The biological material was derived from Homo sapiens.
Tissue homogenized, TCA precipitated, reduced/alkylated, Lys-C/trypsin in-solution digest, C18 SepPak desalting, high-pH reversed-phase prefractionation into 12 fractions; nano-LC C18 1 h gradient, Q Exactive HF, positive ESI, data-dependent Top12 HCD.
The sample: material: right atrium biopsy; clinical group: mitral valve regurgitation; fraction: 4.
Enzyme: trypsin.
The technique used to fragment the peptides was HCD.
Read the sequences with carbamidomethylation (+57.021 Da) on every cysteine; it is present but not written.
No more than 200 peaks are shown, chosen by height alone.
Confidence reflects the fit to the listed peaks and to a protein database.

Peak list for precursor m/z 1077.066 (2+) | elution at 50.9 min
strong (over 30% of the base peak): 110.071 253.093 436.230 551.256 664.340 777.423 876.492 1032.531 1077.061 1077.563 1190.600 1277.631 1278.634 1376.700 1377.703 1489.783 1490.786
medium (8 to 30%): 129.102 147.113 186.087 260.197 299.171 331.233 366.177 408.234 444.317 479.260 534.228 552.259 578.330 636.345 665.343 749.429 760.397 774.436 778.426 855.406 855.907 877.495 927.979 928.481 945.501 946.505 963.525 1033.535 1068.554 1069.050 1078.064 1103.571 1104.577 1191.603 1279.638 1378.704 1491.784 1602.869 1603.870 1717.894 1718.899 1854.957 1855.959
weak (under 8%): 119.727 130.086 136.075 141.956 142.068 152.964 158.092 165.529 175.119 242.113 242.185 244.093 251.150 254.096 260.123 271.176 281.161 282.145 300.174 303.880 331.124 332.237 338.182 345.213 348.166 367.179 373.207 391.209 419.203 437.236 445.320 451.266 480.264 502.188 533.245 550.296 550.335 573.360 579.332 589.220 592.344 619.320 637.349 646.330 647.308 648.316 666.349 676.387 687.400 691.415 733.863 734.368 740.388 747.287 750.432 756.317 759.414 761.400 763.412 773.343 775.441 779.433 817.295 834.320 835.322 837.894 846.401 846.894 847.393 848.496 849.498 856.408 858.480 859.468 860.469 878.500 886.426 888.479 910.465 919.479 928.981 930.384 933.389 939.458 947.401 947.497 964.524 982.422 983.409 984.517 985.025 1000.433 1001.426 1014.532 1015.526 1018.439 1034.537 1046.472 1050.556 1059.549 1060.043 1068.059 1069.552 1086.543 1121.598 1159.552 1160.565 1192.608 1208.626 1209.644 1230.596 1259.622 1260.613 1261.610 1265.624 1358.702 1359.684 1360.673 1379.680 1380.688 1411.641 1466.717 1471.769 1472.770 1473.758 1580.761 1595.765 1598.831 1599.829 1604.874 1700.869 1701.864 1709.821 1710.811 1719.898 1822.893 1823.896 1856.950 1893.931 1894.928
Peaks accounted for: 110.07 imm. H | 129.10 y1-H2O | 130.09 y1-NH3 | 147.11 y1 | 158.09 a2 | 186.09 b2 | 242.19 y2-H2O | 244.09 int. NE | 251.15 int. IH | 253.09 int. HD | 254.10 int. HD M+1 | 260.20 y2 | 271.18 a3 | 281.16 b3-H2O | 282.15 b3-NH3 | 299.17 b3 | 300.17 b3 M+1 | 331.12 int. SNE | 331.23 y3 | 332.24 y3 M+1 | 366.18 int. IHD | 367.18 int. IHD M+1 | 408.23 a4 | 419.20 b4-NH3 | 436.23 b4 | 437.24 b4 M+1 | 444.32 y4 | 445.32 y4 M+1 | 479.26 int. IHDI | 480.26 int. IHDI M+1 | 533.25 b5-H2O | 534.23 b5-NH3 | 551.26 b5 | 552.26 b5 M+1 | 573.36 y5 | 636.35 a6 | 637.35 a6 M+1 | 646.33 b6-H2O | 647.31 b6-NH3 | 648.32 b6-NH3 M+1 | 664.34 b6 | 665.34 b6 M+1 | 666.35 b6 M+2 | 687.40 y6 | 733.86 b15(2+) | 734.37 b15(2+) M+1 | 749.43 a7 | 750.43 a7 M+1 | 759.41 b7-H2O | 760.40 b7-NH3 | 761.40 b7-NH3 M+1 | 774.44 y7 | 775.44 y7 M+1 | 777.42 b7 | 778.43 b7 M+1 | 779.43 b7 M+2 | 846.40 b17-H2O(2+) | 846.89 b17-NH3(2+) | 847.39 b17-NH3(2+) M+1 | 848.50 a8 | 849.50 a8 M+1 | 855.41 b17(2+) | 855.91 b17(2+) M+1 | 856.41 b17(2+) M+2 | 858.48 b8-H2O | 859.47 b8-NH3 | 860.47 b8-NH3 M+1 | 876.49 b8 | 877.50 b8 M+1 | 878.50 b8 M+2 | 888.48 y8 | 927.98 y18(2+) | 928.48 y18(2+) M+1 | 928.98 y18(2+) M+2 | 945.50 y9 | 946.51 y9 M+1 | 963.53 b9 | 964.52 b9 M+1 | 984.52 y19(2+) | 985.03 y19(2+) M+1 | 1032.53 y10 | 1033.54 y10 M+1 | 1034.54 y10 M+2 | 1050.56 b10 | 1068.06 p-H2O(2+) | 1068.55 p-NH3(2+) | 1069.05 p-NH3(2+) M+1 | 1069.55 p-NH3(2+) M+2 | 1077.06 p(2+) | 1077.56 p(2+) M+1 | 1078.06 p(2+) M+2 | 1086.54 y11-NH3 | 1103.57 y11 | 1104.58 y11 M+1 | 1121.60 b11 | 1190.60 y12 | 1191.60 y12 M+1 | 1192.61 y12 M+2 | 1208.63 b12 | 1259.62 y13-H2O | 1260.61 y13-NH3 | 1261.61 y13-NH3 M+1 | 1277.63 y13 | 1278.63 y13 M+1 | 1279.64 y13 M+2 | 1359.68 y14-NH3 | 1376.70 y14 | 1377.70 y14 M+1 | 1378.70 y14 M+2 | 1379.68 b14 | 1380.69 b14 M+1 | 1466.72 b15 | 1471.77 y15-H2O | 1472.77 y15-NH3 | 1489.78 y15 | 1490.79 y15 M+1 | 1491.78 y15 M+2 | 1580.76 b16 | 1602.87 y16 | 1603.87 y16 M+1 | 1604.87 y16 M+2 | 1700.87 y17-NH3 | 1701.86 y17-NH3 M+1 | 1709.82 b17 | 1710.81 b17 M+1 | 1717.89 y17 | 1718.90 y17 M+1 | 1719.90 y17 M+2 | 1822.89 b18 | 1823.90 b18 M+1 | 1854.96 y18 | 1855.96 y18 M+1 | 1856.95 y18 M+2 | 1893.93 b19 | 1894.93 b19 M+1
Rank 1: NAIHDILVSSASGNSNELALK (0.99)
Modifications: none
Matched intensity: 91%
Bond coverage: 19 of 20
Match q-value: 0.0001
Protein match: cAMP-dependent protein kinase inhibitor alpha (PKIA, P61925)
Organism: Homo sapiens
Residues whose order the peaks leave open: N1-A2